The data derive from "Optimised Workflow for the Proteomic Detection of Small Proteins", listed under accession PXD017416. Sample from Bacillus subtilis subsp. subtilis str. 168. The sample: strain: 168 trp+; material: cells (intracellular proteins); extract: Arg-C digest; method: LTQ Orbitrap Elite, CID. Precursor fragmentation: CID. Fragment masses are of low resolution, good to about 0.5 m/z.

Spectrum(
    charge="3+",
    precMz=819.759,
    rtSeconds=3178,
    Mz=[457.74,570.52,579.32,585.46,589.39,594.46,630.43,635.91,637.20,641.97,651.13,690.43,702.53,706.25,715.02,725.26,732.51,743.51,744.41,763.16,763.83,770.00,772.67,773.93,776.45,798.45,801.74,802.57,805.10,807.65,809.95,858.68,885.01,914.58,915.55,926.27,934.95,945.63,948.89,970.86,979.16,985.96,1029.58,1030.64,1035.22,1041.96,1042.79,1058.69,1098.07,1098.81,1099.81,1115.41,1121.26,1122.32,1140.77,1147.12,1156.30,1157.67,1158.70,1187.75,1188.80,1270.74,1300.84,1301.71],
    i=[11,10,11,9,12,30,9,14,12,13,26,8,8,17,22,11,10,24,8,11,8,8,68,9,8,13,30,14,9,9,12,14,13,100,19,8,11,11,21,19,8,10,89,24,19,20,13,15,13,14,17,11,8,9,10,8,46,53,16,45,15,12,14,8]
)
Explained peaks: 589.39 [y_5]; 702.53 [y_6 +L]; 914.58 [y_8 +PD]; 1029.58 [y_9 +D]; 1157.67 [y_10 +Q]; 1270.74 [y_11 +I]; 635.91 [y_11^2]; 630.43 [b_6]; 743.51 [b_7 +L]; 945.63 [b_9 +DS]; 1058.69 [b_10 +L]; 1187.75 [b_11 +E]; 594.46 [b_11^2]; 1300.84 [b_12 +I]; 651.13 [b_12^2]; 715.02 [b_13^2 +Q]; 772.67 [b_14^2 +D]; 1035.22 [b_19^2]; 1099.81 [b_20^2 +E]; 1156.30 [b_21^2 +I]; 585.46 [b_11-H2O^2]; 641.97 [b_12-H2O^2]; 926.27 [b_17-H2O^2]; 1147.12 [b_21-H2O^2]; 970.86 [b_18^2 or y_17^2]; 744.41 [b_7+i]; 915.55 [y_8+i]; 1030.64 [y_9+i]; 1158.70 [y_10+i]; 1188.80 [b_11+i]; 1301.71 [b_12+i]
Proposed peptide: GTEKTILDSLEIQDPDLAEEIK
Confidence in the match: 99%
Next best: none
Modified residues: none | Elemental formula: C106H177N25O41 | Explained intensity: 66% | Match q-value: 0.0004 | Source protein: Flagellar motor switch protein FliG (fliG, P23448) | Residues: 214-235 | Measured neutral mass: 2456.255 Da | Order not fixed by the main ion series: G1-I6, D8-S9, P15-D16, A18-E19